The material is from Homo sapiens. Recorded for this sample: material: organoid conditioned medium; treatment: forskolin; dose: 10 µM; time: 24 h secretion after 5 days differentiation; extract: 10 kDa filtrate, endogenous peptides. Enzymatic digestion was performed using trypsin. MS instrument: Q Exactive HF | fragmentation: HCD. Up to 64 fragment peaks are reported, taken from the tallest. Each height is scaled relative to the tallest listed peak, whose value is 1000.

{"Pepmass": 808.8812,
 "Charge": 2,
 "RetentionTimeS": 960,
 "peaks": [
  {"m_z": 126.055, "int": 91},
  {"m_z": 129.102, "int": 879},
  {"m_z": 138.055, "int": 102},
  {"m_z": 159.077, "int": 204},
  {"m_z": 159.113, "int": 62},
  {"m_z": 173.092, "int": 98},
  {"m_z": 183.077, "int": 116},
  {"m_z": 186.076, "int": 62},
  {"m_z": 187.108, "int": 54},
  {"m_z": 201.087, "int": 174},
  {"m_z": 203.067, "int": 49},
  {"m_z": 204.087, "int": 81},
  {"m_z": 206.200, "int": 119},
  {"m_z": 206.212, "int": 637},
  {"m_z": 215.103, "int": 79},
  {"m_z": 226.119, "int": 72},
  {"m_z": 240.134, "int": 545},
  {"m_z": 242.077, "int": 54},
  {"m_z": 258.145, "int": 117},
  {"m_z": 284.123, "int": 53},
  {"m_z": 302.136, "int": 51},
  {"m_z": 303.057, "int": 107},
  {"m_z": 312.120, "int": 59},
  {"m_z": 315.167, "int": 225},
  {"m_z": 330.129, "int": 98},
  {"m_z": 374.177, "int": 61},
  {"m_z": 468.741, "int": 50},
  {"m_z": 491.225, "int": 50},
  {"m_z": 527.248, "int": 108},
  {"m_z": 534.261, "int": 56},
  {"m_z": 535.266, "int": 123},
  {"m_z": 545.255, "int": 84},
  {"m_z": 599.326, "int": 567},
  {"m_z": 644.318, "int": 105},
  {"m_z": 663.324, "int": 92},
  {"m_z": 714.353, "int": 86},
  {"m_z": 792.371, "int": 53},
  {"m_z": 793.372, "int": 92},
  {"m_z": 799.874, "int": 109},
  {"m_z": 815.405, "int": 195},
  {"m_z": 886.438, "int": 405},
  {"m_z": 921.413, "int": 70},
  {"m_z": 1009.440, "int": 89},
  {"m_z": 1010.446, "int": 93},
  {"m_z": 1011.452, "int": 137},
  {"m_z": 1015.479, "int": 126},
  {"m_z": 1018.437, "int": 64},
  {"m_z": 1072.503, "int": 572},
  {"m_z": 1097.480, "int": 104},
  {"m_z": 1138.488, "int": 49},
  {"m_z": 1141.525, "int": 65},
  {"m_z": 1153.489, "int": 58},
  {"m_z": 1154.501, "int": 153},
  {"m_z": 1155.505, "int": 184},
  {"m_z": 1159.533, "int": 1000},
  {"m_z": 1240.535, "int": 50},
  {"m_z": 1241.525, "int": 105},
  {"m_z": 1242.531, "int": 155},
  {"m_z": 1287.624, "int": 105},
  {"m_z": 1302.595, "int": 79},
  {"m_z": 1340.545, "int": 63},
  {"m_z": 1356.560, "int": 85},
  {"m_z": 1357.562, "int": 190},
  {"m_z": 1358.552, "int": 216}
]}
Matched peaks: a2 173.092, b2-H2O 183.077, b2 201.087, int PQ 226.119, int EK-H2O 240.134, int EK 258.145, a3 302.136, b3-H2O 312.120, y3 315.167, b3 330.129, b5-H2O 527.248, b5 545.255, y6 599.326, y13^2 644.318, y7 714.353, parent-H2O^2 799.874, y8 815.405, y9 886.438, y10 1015.479, b10 1018.437, y11 1072.503, y12-H2O 1141.525, y12 1159.533, y13 1287.624, b13 1302.595
Proposed peptide: EAEKSGEATDGARPQA
Reliability: 0.99
Alternative assignments: none in contention
Mods: none | Calculated mass: 1615.7438 Da | Backbone bonds with an ion: 10 of 15 | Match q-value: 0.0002 | Protein match: Chromogranin-A (CHGA, P10645) | Measured neutral mass: 1615.748 Da | Cleavage: one end was not made by the enzyme | Order not shown by the fragments: E1-A2, G11-R13, P14-A16